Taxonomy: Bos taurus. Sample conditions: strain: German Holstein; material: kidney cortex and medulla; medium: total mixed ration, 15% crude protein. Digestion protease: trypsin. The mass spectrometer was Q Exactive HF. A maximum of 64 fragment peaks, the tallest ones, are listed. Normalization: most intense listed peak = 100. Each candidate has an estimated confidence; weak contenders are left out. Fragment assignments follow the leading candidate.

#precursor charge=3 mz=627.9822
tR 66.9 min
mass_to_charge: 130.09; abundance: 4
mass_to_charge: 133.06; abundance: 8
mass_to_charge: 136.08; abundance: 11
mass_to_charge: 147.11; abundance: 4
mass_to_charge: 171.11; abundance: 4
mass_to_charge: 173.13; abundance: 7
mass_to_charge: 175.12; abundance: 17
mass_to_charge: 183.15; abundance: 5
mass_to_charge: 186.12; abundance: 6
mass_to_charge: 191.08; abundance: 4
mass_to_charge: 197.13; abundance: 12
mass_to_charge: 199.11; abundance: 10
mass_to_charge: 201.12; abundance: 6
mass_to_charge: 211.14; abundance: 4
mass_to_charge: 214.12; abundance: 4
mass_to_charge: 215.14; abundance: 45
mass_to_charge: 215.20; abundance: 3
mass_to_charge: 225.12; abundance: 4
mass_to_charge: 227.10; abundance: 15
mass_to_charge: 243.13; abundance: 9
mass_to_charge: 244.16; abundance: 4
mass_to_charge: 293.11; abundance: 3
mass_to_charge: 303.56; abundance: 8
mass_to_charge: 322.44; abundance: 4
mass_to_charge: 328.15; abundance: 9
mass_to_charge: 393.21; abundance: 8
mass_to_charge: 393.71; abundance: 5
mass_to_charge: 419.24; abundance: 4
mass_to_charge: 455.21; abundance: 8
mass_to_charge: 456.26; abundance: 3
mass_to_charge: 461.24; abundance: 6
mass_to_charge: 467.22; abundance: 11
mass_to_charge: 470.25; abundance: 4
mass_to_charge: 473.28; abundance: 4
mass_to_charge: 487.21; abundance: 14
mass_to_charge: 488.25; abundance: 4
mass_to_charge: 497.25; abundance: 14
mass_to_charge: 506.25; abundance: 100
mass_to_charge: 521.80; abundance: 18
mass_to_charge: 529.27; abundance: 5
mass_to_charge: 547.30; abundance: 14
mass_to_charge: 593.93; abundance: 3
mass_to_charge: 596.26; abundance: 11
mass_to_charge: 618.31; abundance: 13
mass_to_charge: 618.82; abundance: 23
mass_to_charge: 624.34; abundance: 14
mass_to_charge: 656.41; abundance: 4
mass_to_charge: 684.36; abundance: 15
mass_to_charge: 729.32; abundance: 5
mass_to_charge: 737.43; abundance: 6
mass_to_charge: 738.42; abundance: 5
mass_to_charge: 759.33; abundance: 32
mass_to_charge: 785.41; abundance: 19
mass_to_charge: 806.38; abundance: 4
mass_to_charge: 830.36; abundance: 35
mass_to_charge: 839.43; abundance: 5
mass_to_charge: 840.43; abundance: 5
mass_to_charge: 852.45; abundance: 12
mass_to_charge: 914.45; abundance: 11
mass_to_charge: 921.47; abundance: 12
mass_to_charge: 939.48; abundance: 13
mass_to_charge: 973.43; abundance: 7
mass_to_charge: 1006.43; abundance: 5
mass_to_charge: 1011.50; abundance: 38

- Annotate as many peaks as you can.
  * 175.12 = y1 +R
* 467.22 = y3 +YE
* 596.26 = y4 +E
* 759.33 = y5 +Y
* 830.36 = y6 +A
* 456.26 = b4
* 624.34 = b6 +PA
* 737.43 = b7 +L
* 852.45 = b8 +D
* 939.48 = b9 +S
* 470.25 = b9++
* 921.47 = b9-H2O
* 461.24 = b9-H2O++
* 136.08 = imm. Y

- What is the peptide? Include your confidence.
  ALRDPALDSLAYEYER
P(correct): 0.99